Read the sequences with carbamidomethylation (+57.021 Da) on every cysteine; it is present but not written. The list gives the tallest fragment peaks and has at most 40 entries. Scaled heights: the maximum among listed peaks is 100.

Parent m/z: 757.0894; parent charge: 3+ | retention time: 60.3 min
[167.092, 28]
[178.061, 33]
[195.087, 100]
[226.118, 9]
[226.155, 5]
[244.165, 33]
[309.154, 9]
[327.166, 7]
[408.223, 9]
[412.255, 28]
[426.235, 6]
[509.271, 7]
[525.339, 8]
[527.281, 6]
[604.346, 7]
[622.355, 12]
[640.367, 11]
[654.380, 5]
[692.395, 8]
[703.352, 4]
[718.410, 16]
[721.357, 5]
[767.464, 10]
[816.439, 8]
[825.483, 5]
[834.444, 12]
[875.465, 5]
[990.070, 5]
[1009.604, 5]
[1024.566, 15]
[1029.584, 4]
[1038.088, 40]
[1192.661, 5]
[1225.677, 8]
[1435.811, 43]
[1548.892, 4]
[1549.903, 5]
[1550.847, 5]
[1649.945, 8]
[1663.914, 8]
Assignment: GHPGATVTLPLSENKLEIPAPK, near certain, 99%
Elemental formula: C102H169N27O31 | Calculated monoisotopic mass: 2268.2478 Da | Explained intensity: 76% | Source protein: Cuticle protein 6 (A0A7M7HEC3) | Location: 261-282 | Organism: Nasonia vitripennis | Precursor neutral mass: 2268.246 Da
Peak assignments: 167.092: a(2) | 195.087: b(2) | 226.118: int. PGA | 226.155: y(2)-H2O | 244.165: y(2) | 327.166: int. PGAT | 412.255: y(4) | 426.235: int. PGATV | 525.339: y(5) | 527.281: int. PGATVT | 654.380: y(6) | 692.395: y(20)^3+ | 703.352: b(8)-H2O | 718.410: y(13)^2+ | 721.357: b(8) | 767.464: y(7) | 816.439: b(9)-H2O | 825.483: y(15)^2+ | 834.444: b(9) | 1009.604: y(9) | 1029.584: y(20)-NH3^2+ | 1038.088: y(20)^2+ | 1225.677: y(11) | 1435.811: y(13) | 1548.892: y(14) | 1549.903: y(14) isotope | 1649.945: y(15)

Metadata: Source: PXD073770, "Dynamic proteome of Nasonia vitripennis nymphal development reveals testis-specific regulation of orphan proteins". Species: Nasonia vitripennis. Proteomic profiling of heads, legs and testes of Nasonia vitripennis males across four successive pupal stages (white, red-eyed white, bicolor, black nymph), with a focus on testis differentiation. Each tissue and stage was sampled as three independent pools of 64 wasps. The digestion used trypsin. These spectra were measured on Q Exactive HF.